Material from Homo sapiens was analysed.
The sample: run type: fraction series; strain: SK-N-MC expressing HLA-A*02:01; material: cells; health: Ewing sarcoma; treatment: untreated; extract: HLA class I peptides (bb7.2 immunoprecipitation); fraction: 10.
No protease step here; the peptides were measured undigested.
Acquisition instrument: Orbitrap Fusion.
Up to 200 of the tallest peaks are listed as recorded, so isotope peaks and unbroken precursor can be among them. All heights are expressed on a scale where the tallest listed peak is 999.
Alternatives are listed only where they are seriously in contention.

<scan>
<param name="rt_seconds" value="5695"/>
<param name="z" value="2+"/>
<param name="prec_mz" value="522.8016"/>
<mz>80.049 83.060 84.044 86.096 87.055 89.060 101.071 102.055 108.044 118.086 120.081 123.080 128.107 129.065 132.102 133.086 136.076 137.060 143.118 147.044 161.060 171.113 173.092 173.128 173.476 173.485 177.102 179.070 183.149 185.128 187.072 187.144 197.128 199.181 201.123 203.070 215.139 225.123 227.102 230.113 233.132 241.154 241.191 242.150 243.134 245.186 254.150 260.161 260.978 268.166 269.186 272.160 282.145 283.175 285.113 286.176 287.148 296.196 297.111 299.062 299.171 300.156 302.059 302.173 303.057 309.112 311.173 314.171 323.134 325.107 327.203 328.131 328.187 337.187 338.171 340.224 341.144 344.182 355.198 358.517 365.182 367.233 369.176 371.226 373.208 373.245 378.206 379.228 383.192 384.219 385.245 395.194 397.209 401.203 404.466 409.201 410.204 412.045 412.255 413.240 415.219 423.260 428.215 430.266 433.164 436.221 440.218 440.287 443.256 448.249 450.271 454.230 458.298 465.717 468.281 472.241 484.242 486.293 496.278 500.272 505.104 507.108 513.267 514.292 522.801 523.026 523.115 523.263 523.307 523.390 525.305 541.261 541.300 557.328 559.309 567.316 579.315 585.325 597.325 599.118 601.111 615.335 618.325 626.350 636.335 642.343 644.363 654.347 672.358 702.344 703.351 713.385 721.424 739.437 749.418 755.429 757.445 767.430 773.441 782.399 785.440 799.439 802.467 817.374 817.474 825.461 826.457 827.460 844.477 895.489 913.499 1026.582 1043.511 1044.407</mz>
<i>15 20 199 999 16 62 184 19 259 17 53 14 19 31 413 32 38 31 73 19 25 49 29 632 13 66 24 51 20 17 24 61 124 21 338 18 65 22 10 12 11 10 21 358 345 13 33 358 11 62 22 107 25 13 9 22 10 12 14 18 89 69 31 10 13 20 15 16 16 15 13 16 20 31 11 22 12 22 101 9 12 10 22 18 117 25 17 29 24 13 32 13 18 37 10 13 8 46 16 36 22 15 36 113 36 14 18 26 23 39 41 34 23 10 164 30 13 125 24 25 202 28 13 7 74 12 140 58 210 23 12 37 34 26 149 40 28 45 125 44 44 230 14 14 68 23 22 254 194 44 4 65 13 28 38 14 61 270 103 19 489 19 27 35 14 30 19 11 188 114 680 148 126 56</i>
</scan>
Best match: SLATLEGIQL
Certainty: near certain
Modified residues: none
Calculated mass: 1043.5863 Da
Precursor mass error: +2.3 ppm
Explained intensity: 69%
Protein match: Zinc finger protein 236 (ZNF236, Q9UL36)
Residues: 1353-1362
Measured neutral mass: 1043.589 Da
Interpreted peaks: 84.04 is imm. E-H2O, 86.10 is imm. L/I, 101.07 is imm. Q, 102.06 is imm. E, 132.10 is y1, 143.12 is int. GI-CO, 171.11 is int. GI, 173.09 is int. AT, 173.13 is a2, 185.13 is int. LA, 187.07 is int. EG, 187.14 is int. TL-CO, 197.13 is int. TL-H2O, 201.12 is b2, 215.14 is int. TL, 242.15 is y2-H2O, 243.13 is y2-NH3, 254.15 is b3-H2O, 260.16 is y2, 268.17 is int. LAT-H2O, 272.16 is b3, 282.15 is int. LEG-H2O, 286.18 is int. LAT, 299.17 is int. GIQ, 300.16 is int. LEG, 344.18 is int. TLE, 355.20 is b4-H2O, 373.21 is b4, 373.25 is y3, 401.20 is int. TLEG, 412.26 is y4-H2O, 413.24 is y4-NH3, 415.22 is int. ATLE, 428.22 is int. EGIQ, 430.27 is y4, 458.30 is a5, 468.28 is b5-H2O, 486.29 is b5, 514.29 is parent-NH3 2+, 522.80 is parent 2+, 541.30 is y5-H2O, 559.31 is y5, 597.33 is b6-H2O, 615.34 is b6, 644.36 is a7, 654.35 is b7-H2O, 672.36 is b7, 755.43 is y7-H2O, 757.45 is a8, 767.43 is b8-H2O, 773.44 is y7, 785.44 is b8, 844.48 is y8, 895.49 is b9-H2O, 913.50 is b9